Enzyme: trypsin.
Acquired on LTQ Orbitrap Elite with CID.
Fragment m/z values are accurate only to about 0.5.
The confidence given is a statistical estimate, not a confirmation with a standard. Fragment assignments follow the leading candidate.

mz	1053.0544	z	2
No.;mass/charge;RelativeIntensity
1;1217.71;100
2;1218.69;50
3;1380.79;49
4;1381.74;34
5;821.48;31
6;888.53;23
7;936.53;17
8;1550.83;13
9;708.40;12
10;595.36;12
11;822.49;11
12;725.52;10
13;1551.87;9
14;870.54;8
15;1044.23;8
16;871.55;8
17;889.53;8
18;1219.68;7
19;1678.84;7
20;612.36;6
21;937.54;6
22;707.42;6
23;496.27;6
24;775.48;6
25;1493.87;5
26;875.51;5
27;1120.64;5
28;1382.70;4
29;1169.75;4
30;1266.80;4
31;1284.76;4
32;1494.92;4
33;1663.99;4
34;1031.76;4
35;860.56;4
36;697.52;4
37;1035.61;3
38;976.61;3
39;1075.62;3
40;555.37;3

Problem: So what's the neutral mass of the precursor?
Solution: In daltons, 2104.094, from (m/z − 1.00728) × 2.

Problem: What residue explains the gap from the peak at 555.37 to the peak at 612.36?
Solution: The gap amounts to 56.99; the matching residue is glycine (G) at residue mass 57.02.

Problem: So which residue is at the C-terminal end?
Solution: Arginine (R)

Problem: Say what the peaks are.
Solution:
1217.71	y11
1218.69	y11 M+1
1380.79	y12
821.48	y7
888.53	b8
936.53	y8
1550.83	y14
708.40	b7-NH3
595.36	b6-NH3
822.49	y7 M+1
725.52	b7
1551.87	y14 M+1
870.54	b8-H2O
1044.23	p-H2O++
889.53	b8 M+1
1678.84	b16-H2O
612.36	b6
937.54	y8 M+1
496.27	y4
1493.87	y13
1120.64	y10
1169.75	b11
1266.80	b12-H2O
1284.76	b12
1494.92	b14
1663.99	y15
860.56	a8
697.52	a7
555.37	b5

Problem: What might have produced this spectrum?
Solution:
1. QIAELGIYPALDPLDSFSR - confident, 99%

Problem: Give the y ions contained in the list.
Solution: y4, y7, y8, y10, y11, y12, y13, y14 and y15.

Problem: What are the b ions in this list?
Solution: b5, b6, b7, b8, b11, b12 and b14.

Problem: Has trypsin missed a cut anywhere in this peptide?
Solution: No missed sites.